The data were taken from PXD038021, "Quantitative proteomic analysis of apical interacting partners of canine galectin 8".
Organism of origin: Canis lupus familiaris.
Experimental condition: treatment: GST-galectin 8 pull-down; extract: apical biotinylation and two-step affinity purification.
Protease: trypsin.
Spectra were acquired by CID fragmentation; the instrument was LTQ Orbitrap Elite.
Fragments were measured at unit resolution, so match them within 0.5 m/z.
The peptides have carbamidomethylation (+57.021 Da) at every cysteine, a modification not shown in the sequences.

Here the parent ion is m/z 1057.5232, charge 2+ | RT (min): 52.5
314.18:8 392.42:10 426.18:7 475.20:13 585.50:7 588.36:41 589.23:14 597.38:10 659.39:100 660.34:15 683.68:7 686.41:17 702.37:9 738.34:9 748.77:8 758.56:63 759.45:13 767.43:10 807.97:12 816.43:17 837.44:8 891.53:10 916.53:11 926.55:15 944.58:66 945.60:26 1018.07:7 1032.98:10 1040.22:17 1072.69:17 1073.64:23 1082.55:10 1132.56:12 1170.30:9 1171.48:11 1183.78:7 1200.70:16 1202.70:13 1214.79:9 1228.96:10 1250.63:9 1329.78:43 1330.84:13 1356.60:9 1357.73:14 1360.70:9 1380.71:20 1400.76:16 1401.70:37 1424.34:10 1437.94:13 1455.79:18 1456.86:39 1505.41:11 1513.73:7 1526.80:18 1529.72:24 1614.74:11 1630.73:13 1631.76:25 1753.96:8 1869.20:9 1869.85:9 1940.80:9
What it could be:
- LEAAVTQ[+0.9840]AEQQGEVALNDAR (0.85)
Calculated mass: 2113.0287 Da
Cleavages seen: 13 of 19
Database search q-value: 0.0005
Neutral mass: 2113.032 Da
Stretches of unproven order: L1-A3, A4-V5, G12-E13, D18-R20
Fragment annotation: 659.39 -> y6, 944.58 -> y9, 758.56 -> y7, 1329.78 -> y12, 588.36 -> y5, 945.60 -> y9 iso1, 1529.72 -> y14, 1526.80 -> b15, 1455.79 -> b14, 1072.69 -> y10, 686.41 -> a7, 1200.70 -> y11, 1400.76 -> y13, 660.34 -> y6 iso1, 926.55 -> y9-H2O, 589.23 -> y5 iso1, 759.45 -> y7 iso1, 1330.84 -> y12 iso1, 1630.73 -> y15, 475.20 -> y4, 767.43 -> b8-H2O, 1356.60 -> b13, 314.18 -> b3, 1753.96 -> b17, 585.50 -> b6, 1183.78 -> y11-NH3